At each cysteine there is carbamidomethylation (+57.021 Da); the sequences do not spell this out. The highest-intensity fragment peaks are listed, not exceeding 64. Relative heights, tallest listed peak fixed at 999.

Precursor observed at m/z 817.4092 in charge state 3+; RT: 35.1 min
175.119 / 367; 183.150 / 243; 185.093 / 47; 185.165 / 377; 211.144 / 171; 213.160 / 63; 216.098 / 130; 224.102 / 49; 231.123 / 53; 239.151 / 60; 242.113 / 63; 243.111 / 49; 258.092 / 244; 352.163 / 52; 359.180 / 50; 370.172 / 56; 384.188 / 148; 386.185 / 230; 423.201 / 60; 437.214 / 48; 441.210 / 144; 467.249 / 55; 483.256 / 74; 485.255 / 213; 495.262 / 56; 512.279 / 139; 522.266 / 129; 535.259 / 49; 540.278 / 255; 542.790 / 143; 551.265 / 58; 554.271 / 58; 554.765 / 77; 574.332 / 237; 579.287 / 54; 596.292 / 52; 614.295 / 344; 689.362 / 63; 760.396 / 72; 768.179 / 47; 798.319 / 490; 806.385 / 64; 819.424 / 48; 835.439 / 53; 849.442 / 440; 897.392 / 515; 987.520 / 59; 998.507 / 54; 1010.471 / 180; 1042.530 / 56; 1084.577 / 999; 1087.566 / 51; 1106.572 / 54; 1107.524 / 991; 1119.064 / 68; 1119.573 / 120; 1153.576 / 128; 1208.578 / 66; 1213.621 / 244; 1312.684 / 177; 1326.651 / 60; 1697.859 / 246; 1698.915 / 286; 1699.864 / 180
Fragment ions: y1 +R 175.119, y3 +FD 437.214, y4 +N 551.265, y6 +SC 798.319, y7 +V 897.392, y8 +I 1010.471, y9 +P 1107.524, y9²⁺ 554.271, y10 +T 1208.578, b2-H2O 239.151, b5-NH3 535.259, b8-H2O 835.439, b13-NH3 1326.651, b19-H2O²⁺ 998.507, internal GAN 243.111, internal ANTP 384.188
Likeliest peptide: QKHSATTVFGANTPIVSCNFDR
Certainty: high, 90%
Not ruled out: none in contention
Calculated monoisotopic mass: 2449.1808 Da; Precursor error: +10.2 ppm; Explained intensity: 31%; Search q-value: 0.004; Stretches of unproven order: Q1-N12, S17-C18, F20-D21

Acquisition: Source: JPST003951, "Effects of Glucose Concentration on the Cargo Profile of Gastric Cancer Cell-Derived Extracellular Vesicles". Taxon: Mus musculus. The study asks how glucose availability shapes the cargo of extracellular vesicles released by gastric cancer cells. GAN-KP mouse gastric cancer cells were cultured in normal glucose, high glucose or long-term high glucose (a model of chronic diabetes), and EVs from the conditioned media were profiled by proteomics and transcriptomics. Recorded for this sample: strain: GAN-KP gastric cancer cells; material: extracellular vesicles from conditioned medium. Peptides were produced with trypsin as the protease. Measured on Q Exactive.